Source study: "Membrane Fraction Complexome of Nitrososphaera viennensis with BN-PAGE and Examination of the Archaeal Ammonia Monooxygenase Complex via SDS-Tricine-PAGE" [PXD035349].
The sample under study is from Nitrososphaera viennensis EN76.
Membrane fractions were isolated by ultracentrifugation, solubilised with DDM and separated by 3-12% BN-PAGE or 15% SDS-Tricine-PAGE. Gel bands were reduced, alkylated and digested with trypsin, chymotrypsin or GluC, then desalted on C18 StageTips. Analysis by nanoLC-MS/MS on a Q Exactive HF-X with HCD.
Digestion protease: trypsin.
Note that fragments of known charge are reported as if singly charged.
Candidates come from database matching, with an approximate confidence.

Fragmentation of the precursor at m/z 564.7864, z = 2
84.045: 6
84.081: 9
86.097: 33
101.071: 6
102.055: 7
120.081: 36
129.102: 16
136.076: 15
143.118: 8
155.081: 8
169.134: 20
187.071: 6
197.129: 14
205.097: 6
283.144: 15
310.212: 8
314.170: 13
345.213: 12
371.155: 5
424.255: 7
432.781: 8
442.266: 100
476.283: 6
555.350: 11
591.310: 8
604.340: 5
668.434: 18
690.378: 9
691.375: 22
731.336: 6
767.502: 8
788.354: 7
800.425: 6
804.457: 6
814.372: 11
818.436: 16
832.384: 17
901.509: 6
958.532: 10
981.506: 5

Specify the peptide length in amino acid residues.
The peptide is 9 residues long.

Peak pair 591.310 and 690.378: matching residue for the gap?
Peak-to-peak difference 99.068; matches valine (V), residue mass 99.068.

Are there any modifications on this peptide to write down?
None.

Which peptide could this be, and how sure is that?
#1 FYQVDTSLR [99%]

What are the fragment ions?
  476.283 y_4
  591.310 y_5
  690.378 y_6
  818.436 y_7
  981.506 y_8
  800.425 y_7-H2O
  283.144 a_2
  84.045 immonium Q-NH3
  86.097 immonium L/I
  101.071 immonium Q
  120.081 immonium F
  136.076 immonium Y